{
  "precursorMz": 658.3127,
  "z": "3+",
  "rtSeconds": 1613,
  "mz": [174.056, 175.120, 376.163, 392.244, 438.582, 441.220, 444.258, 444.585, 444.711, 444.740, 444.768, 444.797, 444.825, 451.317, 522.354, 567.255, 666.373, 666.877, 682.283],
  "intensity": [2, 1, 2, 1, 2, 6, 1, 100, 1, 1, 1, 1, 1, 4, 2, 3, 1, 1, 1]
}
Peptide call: [+304.2054]-SLREEQEDDSSW[+31.9898]R
Probability: 0.40
Annotation: y1 = 175.120; y4 = 567.255; y5 = 682.283; b1 = 392.244; y2-NH3 = 376.163

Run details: Taxon: Rattus rattus. Sample details: material: INS-1E insulinoma cells; strain: INS-1E. Peptides were generated by digestion with trypsin. Mass spectrometer LTQ Orbitrap Velos, fragmentation HCD.